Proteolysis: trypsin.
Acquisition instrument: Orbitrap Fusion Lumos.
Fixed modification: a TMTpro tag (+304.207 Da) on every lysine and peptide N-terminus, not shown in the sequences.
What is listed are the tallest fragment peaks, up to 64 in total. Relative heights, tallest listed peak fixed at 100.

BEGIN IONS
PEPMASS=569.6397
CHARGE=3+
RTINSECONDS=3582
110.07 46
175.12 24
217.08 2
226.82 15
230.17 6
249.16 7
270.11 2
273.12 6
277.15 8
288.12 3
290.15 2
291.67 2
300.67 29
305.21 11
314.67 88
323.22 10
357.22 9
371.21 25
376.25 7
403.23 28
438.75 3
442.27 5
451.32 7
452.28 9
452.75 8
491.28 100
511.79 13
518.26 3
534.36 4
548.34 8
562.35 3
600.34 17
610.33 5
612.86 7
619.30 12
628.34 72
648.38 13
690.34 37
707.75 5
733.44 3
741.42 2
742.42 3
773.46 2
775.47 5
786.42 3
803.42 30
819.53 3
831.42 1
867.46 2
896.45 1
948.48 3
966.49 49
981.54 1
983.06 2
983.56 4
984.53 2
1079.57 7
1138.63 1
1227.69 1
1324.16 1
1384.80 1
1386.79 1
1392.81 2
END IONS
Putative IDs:
* ADHIYLATDLDR - firm
Modified residues: only the fixed ones; Calculated monoisotopic mass: 1705.8960 Da; Error: +0.7 ppm; Backbone bonds with an ion: 11 of 11; Measured neutral mass: 1705.897 Da; Order taken from the database: none
Fragment assignments: 110.07 -> H immonium; 175.12 -> y1; 217.08 -> TD internal; 249.16 -> IY-CO internal; 270.11 -> ATD-H2O internal; 273.12 -> y2-NH3; 277.15 -> IY internal; 288.12 -> ATD internal; 290.15 -> y2; 305.21 -> intact tag; 314.67 -> b3++; 371.21 -> b4++; 376.25 -> b1; 403.23 -> y3; 452.75 -> b5++; 491.28 -> b2; 518.26 -> y4; 600.34 -> a3; 610.33 -> b3-H2O; 619.30 -> y5; 628.34 -> b3; 690.34 -> y6; 741.42 -> b4; 803.42 -> y7; 948.48 -> y8-H2O; 966.49 -> y8; 1079.57 -> y9